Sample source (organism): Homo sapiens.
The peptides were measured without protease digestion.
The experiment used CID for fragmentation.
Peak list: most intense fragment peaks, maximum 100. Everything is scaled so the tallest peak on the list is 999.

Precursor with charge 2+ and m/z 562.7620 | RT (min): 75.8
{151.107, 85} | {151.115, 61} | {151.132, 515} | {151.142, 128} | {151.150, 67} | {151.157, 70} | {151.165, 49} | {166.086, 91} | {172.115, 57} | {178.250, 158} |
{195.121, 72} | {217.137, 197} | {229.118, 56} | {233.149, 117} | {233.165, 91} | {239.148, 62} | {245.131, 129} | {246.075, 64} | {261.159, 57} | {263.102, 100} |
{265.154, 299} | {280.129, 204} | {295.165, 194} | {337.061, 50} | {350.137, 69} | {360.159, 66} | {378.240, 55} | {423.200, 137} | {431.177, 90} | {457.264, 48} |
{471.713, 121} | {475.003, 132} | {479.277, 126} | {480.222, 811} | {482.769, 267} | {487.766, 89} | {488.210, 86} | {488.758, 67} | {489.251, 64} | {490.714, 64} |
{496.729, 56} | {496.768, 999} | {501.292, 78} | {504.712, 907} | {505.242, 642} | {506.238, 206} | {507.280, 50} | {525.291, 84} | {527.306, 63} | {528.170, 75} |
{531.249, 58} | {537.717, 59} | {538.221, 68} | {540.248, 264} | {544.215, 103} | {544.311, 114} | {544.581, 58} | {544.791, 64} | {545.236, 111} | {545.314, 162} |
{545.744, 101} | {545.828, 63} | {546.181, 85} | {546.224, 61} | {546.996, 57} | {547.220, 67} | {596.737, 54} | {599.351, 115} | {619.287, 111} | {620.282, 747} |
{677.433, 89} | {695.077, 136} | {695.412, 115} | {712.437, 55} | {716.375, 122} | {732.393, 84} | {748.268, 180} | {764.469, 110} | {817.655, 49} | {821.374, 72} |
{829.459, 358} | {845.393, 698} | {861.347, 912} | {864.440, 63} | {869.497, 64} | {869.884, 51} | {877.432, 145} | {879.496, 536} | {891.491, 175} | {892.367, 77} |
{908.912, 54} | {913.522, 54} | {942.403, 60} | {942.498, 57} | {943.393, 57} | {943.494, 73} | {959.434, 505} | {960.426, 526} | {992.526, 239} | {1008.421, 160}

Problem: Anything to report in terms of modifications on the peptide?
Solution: Nope.

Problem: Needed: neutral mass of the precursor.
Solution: 1123.509 Da, which is the difference m/z − 1.00728 multiplied by 2.

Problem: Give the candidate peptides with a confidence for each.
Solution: NPFFNPQNF - near certain

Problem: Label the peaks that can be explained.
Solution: 620.28 -> b5, 845.39 -> b7, 505.24 -> y4, 959.43 -> b8, 506.24 -> b4, 280.13 -> y2, 619.29 -> y5, 263.10 -> y2-17, 166.09 -> y1, 488.21 -> y4-17, 942.40 -> b8-17
Probable co-eluting peptide: MLDSLRIYL [z=2] - 245.13 -> b2, 295.17 -> y2, 360.16 -> b3, 677.43 -> y5, 716.38 -> b6, 764.47 -> y6, 829.46 -> b7, 879.50 -> y7, 992.53 -> b8